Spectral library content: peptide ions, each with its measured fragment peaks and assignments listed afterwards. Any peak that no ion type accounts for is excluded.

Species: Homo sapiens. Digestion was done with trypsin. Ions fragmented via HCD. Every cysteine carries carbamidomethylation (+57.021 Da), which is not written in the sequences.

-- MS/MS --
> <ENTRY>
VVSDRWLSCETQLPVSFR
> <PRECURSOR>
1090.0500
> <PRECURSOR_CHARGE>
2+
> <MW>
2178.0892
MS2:
x=112.087 y=8 (immonium R-NH3)
x=120.081 y=22 (immonium F)
x=158.092 y=15 (y1-NH3)
x=169.133 y=19 (int. PV-CO)
x=171.149 y=30 (a2)
x=175.119 y=70 (y1)
x=197.128 y=15 (int. PV)
x=199.144 y=7 (b2)
x=284.159 y=14 (int. PVS)
x=392.189 y=24 (y3-NH3)
x=409.218 y=18 (y3)
x=557.302 y=35 (b5)
x=588.310 y=32 (y5-NH3)
x=605.339 y=67 (y5)
x=718.430 y=23 (y6)
x=846.475 y=7 (y7)
x=856.464 y=20 (b7)
x=881.441 y=21 (y14-NH3²⁺)
x=889.951 y=100 (y14²⁺)
x=943.495 y=12 (b8)
x=947.525 y=40 (y8)
x=1076.559 y=12 (y9)
x=1081.044 y=41 (p-H2O²⁺)
x=1081.547 y=66 (p-NH3²⁺)
x=1232.570 y=19 (b10)
x=1236.594 y=8 (y10)
x=1323.629 y=35 (y11)
x=1436.718 y=24 (y12)
x=1461.659 y=13 (b12)
x=1462.666 y=14 (b12 M+1)
x=1546.758 y=29 (a13)
x=1574.752 y=37 (b13)
x=1622.781 y=23 (y13)
Certainty: 99%

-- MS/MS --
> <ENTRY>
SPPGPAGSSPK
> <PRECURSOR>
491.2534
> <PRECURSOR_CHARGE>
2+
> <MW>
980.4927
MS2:
x=155.082 y=3 (int. PG)
x=157.097 y=49 (a2)
x=185.092 y=23 (b2)
x=244.166 y=4 (y2)
x=264.135 y=3 (b3-H2O)
x=282.145 y=3 (b3)
x=322.175 y=5 (y7²⁺)
x=323.171 y=1 (int. PGPA)
x=331.198 y=3 (y3)
x=339.165 y=2 (b4)
x=399.212 y=18 (y9²⁺)
x=447.738 y=32 (y10²⁺)
x=475.250 y=4 (y5)
x=643.343 y=13 (y7)
x=651.311 y=2 (b8)
x=700.363 y=19 (y8)
x=779.403 y=4 (y9-H2O)
x=797.416 y=100 (y9)
Certainty: 99%

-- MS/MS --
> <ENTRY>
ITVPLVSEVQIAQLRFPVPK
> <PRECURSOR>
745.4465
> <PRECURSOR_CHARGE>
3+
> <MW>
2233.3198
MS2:
x=101.071 y=8 (immonium Q)
x=102.055 y=7 (immonium E)
x=120.081 y=27 (immonium F)
x=129.102 y=48 (y1-H2O)
x=130.086 y=9 (y1-NH3)
x=147.113 y=24 (y1)
x=173.128 y=5 (int. TV-CO)
x=183.113 y=5 (int. TV-H2O)
x=183.149 y=83 (int. PL-CO)
x=187.108 y=5 (int. VS)
x=187.144 y=27 (a2)
x=197.128 y=100 (b2-H2O)
x=201.124 y=7 (int. TV)
x=211.144 y=84 (int. PL)
x=215.139 y=29 (b2)
x=217.082 y=14 (int. SE)
x=226.155 y=18 (y2-H2O)
x=228.134 y=11 (int. VQ)
x=242.150 y=5 (int. QI)
x=244.165 y=86 (y2)
x=296.196 y=22 (b3-H2O)
x=298.139 y=10 (int. VSE-H2O)
x=310.212 y=30 (int. VPL)
x=316.150 y=13 (int. VSE)
x=397.247 y=7 (int. PLVS)
x=440.287 y=5 (y4)
x=444.210 y=8 (int. SEVQ)
x=526.287 y=16 (int. PLVSE)
x=587.353 y=6 (y5)
x=743.453 y=12 (y6)
x=806.466 y=10 (y14²⁺)
x=855.997 y=13 (y15²⁺)
x=961.065 y=11 (y17²⁺)
x=984.599 y=14 (y8)
x=1055.636 y=39 (y9)
x=1168.715 y=20 (y10)
x=1296.773 y=19 (y11)
x=1395.845 y=10 (y12)
Certainty: 99%

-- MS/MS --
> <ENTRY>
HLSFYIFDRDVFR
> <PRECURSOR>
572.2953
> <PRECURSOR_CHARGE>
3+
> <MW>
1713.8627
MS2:
x=110.072 y=100 (immonium H)
x=112.087 y=6 (immonium R-NH3)
x=120.081 y=46 (immonium F)
x=136.076 y=46 (immonium Y)
x=158.094 y=7 (y1-NH3)
x=173.129 y=10 (int. LS-CO)
x=175.119 y=26 (y1)
x=183.113 y=5 (int. LS-H2O)
x=201.124 y=17 (int. LS)
x=207.113 y=18 (int. SF-CO)
x=223.155 y=32 (a2)
x=235.108 y=8 (int. SF)
x=251.150 y=21 (b2)
x=305.162 y=4 (y2-NH3)
x=322.189 y=2 (y2)
x=346.696 y=13 (y5²⁺)
x=398.172 y=6 (int. SFY)
x=421.257 y=13 (y3)
x=536.280 y=5 (y4)
x=675.354 y=2 (y5-NH3)
x=732.869 y=14 (y11²⁺)
x=789.407 y=9 (y12²⁺)
x=937.449 y=10 (y7-NH3)
x=1050.540 y=6 (y8-NH3)
Certainty: 99%

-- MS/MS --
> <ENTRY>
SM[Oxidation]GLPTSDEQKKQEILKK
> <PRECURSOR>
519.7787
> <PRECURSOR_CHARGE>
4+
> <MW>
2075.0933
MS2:
x=102.055 y=9 (immonium E)
x=129.102 y=79 (y1-H2O)
x=130.086 y=21 (y1-NH3)
x=147.113 y=33 (y1)
x=171.076 y=25 (b2-CH4SO)
x=228.098 y=12 (b3-CH4SO)
x=235.075 y=31 (b2)
x=275.209 y=17 (y2)
x=292.096 y=41 (b3)
x=318.149 y=9 (int. M[Oxidation]GL)
x=388.287 y=10 (y3)
x=501.382 y=9 (y4)
x=557.979 y=100 (y14³⁺)
x=563.352 y=12 (y9-NH3²⁺)
x=627.378 y=10 (y10-H2O²⁺)
x=636.387 y=16 (y10²⁺)
x=693.905 y=28 (y11²⁺)
x=737.416 y=68 (y12²⁺)
x=787.934 y=45 (y13²⁺)
x=788.442 y=49 (y13²⁺ M+1)
x=836.469 y=41 (y14²⁺)
x=836.967 y=54 (y14²⁺ M+1)
Certainty: 99%

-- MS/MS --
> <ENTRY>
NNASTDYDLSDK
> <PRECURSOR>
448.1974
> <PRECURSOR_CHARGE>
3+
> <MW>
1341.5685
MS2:
x=129.103 y=24 (y1-H2O)
x=130.087 y=10 (y1-NH3)
x=136.076 y=100 (immonium Y)
x=147.113 y=24 (y1)
x=159.077 y=7 (int. AS)
x=171.078 y=2 (int. ST-H2O)
x=173.129 y=2 (int. LS-CO)
x=189.088 y=4 (int. ST)
x=199.072 y=3 (int. TD-H2O)
x=201.124 y=14 (int. LS)
x=212.067 y=9 (b2-NH3)
x=217.083 y=4 (int. TD)
x=229.094 y=30 (b2)
x=229.119 y=4 (int. DL)
x=231.632 y=2 (y4²⁺)
x=251.103 y=7 (int. DY-CO)
x=262.141 y=17 (y2)
x=279.098 y=9 (int. DY)
x=283.105 y=10 (b3-NH3)
x=300.131 y=25 (b3)
x=331.162 y=3 (y3-H2O)
x=349.173 y=45 (y3)
x=369.153 y=3 (b4-H2O)
x=370.137 y=2 (b4-NH3)
x=387.164 y=6 (b4)
x=444.245 y=2 (y4-H2O)
x=462.258 y=31 (y4)
x=470.198 y=5 (b5-H2O)
x=559.275 y=6 (y5-H2O)
x=577.285 y=34 (y5)
x=585.226 y=3 (b6-H2O)
x=586.213 y=4 (b6-NH3)
x=603.240 y=8 (b6)
x=740.348 y=11 (y6)
x=855.384 y=2 (y7)
Certainty: 99%